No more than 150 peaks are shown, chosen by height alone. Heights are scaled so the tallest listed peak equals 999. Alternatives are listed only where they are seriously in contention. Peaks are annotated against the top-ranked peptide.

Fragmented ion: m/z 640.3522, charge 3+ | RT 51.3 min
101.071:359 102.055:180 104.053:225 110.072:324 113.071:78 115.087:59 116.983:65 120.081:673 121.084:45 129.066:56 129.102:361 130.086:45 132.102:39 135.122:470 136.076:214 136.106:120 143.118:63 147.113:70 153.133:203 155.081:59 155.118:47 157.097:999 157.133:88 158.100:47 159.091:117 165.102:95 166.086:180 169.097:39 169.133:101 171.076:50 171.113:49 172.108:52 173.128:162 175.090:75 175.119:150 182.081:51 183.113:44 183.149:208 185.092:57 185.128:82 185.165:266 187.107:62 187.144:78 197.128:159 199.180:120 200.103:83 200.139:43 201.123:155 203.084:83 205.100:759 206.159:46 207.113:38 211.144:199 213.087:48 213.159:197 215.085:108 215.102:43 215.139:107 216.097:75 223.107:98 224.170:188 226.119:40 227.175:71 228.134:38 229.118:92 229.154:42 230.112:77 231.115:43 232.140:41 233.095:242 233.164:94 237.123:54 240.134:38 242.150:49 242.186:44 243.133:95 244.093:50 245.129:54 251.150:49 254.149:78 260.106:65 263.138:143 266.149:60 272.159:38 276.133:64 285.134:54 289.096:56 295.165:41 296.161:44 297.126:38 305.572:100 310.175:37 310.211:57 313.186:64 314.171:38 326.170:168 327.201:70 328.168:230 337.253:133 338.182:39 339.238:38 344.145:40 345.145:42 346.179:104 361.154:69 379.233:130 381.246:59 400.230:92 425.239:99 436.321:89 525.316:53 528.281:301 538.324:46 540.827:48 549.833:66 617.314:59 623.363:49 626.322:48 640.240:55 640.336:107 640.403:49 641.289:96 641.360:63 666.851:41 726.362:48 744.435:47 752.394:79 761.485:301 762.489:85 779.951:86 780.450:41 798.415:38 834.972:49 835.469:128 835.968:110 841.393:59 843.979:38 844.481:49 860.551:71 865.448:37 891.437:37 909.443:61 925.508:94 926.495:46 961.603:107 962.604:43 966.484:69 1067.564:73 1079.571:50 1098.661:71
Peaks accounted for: 153.133 -> y1, 224.170 -> y2, 337.253 -> y3, 436.321 -> y4, 761.485 -> y7, 381.246 -> y7 2+, 860.551 -> y8, 961.603 -> y9, 1098.661 -> y10, 549.833 -> y10 2+, 623.363 -> y11 2+, 744.435 -> y13 2+, 779.951 -> y14 2+, 843.979 -> y15 2+, 233.095 -> b2, 361.154 -> b3, 135.122 -> y1-H2O, 136.106 -> y1-NH3, 206.159 -> y2-H2O, 540.827 -> y10-H2O 2+, 834.972 -> y15-H2O 2+, 835.469 -> y15-NH3 2+, 215.085 -> b2-H2O, 205.100 -> a2, 296.161 -> int(ALE-H2O), 313.186 -> int(QAL), 314.171 -> int(ALE), 326.170 -> int(PVE), 338.182 -> int(HTV), 425.239 -> int(VPVE), 538.324 -> int(PVEVL), 101.071 -> imm Q, 102.055 -> imm E, 104.053 -> imm M, 110.072 -> imm H, 120.081 -> imm F, 121.084 -> imm F 13C, 762.489 -> y7 13C, 780.450 -> y14 2+ 13C, 835.968 -> y15-NH3 2+ 13C, 844.481 -> y15 2+ 13C, 962.604 -> y9 13C
Potential peptides:
- TMQALEFHTVPVEVLAK(+6) | 99%
Mods: a heavy SILAC label on K17
Molecular formula: C81[13C]6H141N21O25S
Calculated monoisotopic mass: 1918.0329 Da
Matched intensity: 39%
Bonds covered: 12 of 16
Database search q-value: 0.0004

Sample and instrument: The material is from Mus musculus. Sample conditions: treatment: pulsed SILAC heavy lysine diet. The protease here was trypsin. Fragmentation used: HCD.